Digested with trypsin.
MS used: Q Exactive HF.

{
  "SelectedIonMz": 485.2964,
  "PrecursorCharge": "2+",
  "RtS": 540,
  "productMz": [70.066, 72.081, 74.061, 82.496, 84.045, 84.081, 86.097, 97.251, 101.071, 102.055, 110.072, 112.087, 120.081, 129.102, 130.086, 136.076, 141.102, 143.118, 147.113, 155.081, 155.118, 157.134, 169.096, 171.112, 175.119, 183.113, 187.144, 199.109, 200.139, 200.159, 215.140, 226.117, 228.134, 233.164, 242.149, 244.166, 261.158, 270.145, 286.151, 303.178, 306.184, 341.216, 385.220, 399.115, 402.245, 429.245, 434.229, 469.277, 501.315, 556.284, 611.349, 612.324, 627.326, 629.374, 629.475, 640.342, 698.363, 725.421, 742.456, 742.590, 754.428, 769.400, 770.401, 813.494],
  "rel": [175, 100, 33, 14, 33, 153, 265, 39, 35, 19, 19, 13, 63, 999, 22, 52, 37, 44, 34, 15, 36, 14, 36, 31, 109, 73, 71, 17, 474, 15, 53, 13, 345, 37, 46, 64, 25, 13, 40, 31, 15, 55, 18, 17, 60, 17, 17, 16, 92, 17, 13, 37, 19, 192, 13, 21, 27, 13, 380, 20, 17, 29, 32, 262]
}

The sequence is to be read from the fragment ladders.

The precursor m/z of 485.2964 at charge 2+ translates to a neutral mass of 968.578 Da.

From a start of water plus a proton (19.018), the y ions read from the C-terminal end:
y1 175.119: +156.101 = R
y2 303.178: +128.059 = Q
y3 402.245: +99.067 = V
y4 501.315: +99.070 = V
y5 629.374: +128.059 = Q
y6 742.456: +113.082 = L/I
y7 813.494: +71.038 = A
Delta (MH+ - last y): 156.09 = V with the terminal +57.02

b ladder from the N-terminus, baseline proton = 1.007:
b2 228.134: +227.127 = possibly A + R, or L/I + N, or Q + V (order not shown)
b3 341.216: +113.082 = L/I
b4 469.277: +128.061 = Q

Answer: the peptide is [Carbamidomethyl]-VALQVVQR, with calculated mass 968.577 Da. Telling L from I takes more than these masses.

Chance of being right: 0.85
Fragment annotation: 129.102 -> a1, 200.139 -> a2, 742.456 -> y6, 228.134 -> b2, 86.097 -> imm L/I, 813.494 -> y7, 629.374 -> y5, 175.119 -> y1, 72.081 -> imm V, 501.315 -> y4, 402.245 -> y3, 341.216 -> b3, 242.149 -> int(LQ), 286.151 -> y2-NH3, 101.071 -> imm Q, 84.045 -> imm Q-NH3, 303.178 -> y2, 385.220 -> y3-NH3, 469.277 -> b4, 112.087 -> imm R-NH3